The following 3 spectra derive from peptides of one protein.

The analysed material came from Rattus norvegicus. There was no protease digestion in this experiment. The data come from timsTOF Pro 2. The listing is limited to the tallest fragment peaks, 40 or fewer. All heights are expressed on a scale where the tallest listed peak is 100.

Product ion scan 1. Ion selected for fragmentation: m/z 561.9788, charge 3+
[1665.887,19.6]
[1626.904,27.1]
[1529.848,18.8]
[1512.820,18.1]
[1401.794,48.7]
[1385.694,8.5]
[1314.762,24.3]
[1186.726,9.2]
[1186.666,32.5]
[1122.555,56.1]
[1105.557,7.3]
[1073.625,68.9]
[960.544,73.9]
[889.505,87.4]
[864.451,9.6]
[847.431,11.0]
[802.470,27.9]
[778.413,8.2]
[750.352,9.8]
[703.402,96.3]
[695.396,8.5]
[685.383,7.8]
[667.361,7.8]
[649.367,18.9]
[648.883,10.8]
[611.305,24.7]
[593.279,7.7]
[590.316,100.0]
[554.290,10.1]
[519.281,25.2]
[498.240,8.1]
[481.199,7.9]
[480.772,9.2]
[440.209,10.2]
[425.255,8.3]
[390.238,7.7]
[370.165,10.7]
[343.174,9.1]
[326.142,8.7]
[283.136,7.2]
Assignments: 283.136 = b3 | 370.165 = b4 | 390.238 = y3 | 480.772 = y9²⁺ | 481.199 = b5-NH3 | 519.281 = y4 | 554.290 = int(PQSQL) | 590.316 = y5 | 611.305 = b6 | 648.883 = y12-H2O²⁺ | 649.367 = y12-NH3²⁺ | 667.361 = int(PQSQLL) | 685.383 = y6-H2O | 703.402 = y6 | 778.413 = b8-NH3 | 802.470 = y7 | 864.451 = b9-H2O | 889.505 = y8 | 960.544 = y9 | 1073.625 = y10 | 1186.726 = y11 | 1314.762 = y12 | 1401.794 = y13 | 1512.820 = y14-NH3 | 1529.848 = y14 | 1626.904 = y15
Peptide matches:
1. GPQSQLLASVIAEKSR, secure

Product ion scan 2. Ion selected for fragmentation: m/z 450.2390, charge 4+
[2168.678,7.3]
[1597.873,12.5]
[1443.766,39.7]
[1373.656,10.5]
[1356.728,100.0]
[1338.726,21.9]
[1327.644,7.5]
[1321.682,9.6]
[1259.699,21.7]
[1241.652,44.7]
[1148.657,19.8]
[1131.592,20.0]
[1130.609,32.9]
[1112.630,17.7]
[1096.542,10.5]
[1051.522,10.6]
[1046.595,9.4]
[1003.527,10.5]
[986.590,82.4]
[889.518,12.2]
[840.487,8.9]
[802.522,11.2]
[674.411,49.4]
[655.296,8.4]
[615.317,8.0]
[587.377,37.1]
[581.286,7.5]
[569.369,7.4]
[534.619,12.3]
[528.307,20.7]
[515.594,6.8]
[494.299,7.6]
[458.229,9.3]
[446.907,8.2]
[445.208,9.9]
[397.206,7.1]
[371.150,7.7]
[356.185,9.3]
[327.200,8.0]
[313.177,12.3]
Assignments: 371.150 = int(SPEG) | 528.307 = y10-H2O²⁺ | 569.369 = y5-H2O | 581.286 = int(PLSPEG) | 587.377 = y5 | 674.411 = y6 | 802.522 = y7 | 889.518 = y8 | 986.590 = y9 | 1112.630 = y11-H2O | 1130.609 = y11 | 1241.652 = y12-H2O | 1259.699 = y12 | 1338.726 = y13-H2O | 1356.728 = y13 | 1443.766 = y14
Peptide matches:
1. SGPLSPEGSPSKSPSKKK, secure

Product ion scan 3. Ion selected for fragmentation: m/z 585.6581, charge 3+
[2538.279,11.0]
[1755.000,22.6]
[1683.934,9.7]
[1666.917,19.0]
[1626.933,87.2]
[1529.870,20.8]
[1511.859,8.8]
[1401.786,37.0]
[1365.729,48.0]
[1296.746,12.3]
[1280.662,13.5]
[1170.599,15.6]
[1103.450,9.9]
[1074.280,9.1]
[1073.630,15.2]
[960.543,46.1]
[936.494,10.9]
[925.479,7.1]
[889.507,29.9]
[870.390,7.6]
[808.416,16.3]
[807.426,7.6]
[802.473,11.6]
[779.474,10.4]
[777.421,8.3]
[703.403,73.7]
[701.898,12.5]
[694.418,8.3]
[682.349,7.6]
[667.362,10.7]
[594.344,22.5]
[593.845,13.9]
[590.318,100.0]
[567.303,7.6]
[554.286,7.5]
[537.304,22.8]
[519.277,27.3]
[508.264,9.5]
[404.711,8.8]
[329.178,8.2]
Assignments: 329.178 = int(SQL) | 519.277 = y4 | 537.304 = y10²⁺ | 554.286 = int(PQSQL) | 590.318 = y5 | 593.845 = y11²⁺ | 682.349 = b7 | 703.403 = y6 | 777.421 = b8-H2O | 802.473 = y7 | 889.507 = y8 | 936.494 = b10-NH3 | 960.543 = y9 | 1073.630 = y10 | 1296.746 = y12-H2O | 1365.729 = b14 | 1401.786 = y13 | 1511.859 = y14-H2O | 1529.870 = y14 | 1626.933 = y15 | 1666.917 = y16-NH3 | 1683.934 = y16
Peptide matches:
1. AGPQSQLLASVIAEKSR, secure

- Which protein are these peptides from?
  Beta-adducin (Add2, Q05764).

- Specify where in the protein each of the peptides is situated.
  AGPQSQLLASVIAEKSR (513-529), GPQSQLLASVIAEKSR (514-529), SGPLSPEGSPSKSPSKKK (688-705).

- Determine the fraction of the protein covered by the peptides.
  35 of its 725 residues (5%).